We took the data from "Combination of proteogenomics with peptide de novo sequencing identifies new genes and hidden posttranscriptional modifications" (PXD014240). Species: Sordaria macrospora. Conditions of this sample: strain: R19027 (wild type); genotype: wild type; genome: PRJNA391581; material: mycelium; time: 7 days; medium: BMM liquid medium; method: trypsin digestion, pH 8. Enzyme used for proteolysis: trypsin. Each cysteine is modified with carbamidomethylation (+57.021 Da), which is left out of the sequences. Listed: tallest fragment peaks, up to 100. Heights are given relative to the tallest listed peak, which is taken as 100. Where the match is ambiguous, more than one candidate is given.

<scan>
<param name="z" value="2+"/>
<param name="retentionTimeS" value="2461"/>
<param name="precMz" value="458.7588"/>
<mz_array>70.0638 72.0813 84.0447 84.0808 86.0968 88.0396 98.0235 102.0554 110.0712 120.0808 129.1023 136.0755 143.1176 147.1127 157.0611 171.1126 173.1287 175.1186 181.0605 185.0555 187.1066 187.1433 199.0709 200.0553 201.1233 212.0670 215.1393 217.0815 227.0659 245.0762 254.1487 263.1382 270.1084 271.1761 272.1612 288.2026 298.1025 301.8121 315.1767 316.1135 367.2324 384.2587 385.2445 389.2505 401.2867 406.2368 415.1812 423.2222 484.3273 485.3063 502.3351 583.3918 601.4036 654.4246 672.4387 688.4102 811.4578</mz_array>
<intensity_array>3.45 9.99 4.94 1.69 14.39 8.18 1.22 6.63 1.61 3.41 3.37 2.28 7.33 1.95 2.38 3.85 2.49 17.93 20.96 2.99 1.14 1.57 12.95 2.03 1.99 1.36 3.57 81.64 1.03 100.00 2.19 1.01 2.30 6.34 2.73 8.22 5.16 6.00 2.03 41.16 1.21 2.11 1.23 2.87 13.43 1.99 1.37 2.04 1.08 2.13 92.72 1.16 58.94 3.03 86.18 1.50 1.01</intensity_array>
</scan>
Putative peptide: DEAVTLLR, high, 99%
Molecular formula: C39H69N11O14
Calculated mass: 915.5025 Da
Share of listed intensity explained: 88%
Organism: Sordaria macrospora
Residues whose order the peaks leave open: D1-E2
Identified fragments:
  72.0813 Imm-V
  84.0447 Imm-E-18
  86.0968 Imm-L/I
  88.0396 a1
  102.0554 Imm-E
  143.1176 AV-28 internal
  171.1126 AV internal
  173.1287 VT-28 internal
  175.1186 y1
  187.1433 TL-28 internal
  201.1233 VT internal
  215.1393 TL internal
  217.0815 a2
  227.0659 b2-18
  245.0762 b2
  254.1487 AVT-18 internal
  271.1761 y2-17
  272.1612 AVT internal
  288.2026 y2
  298.1025 b3-18
  316.1135 b3
  384.2587 y3-17
  385.2445 AVTL internal
  401.2867 y3
  415.1812 b4
  484.3273 y4-18
  485.3063 y4-17
  502.3351 y4
  583.3918 y5-18
  601.4036 y5
  654.4246 y6-18
  672.4387 y6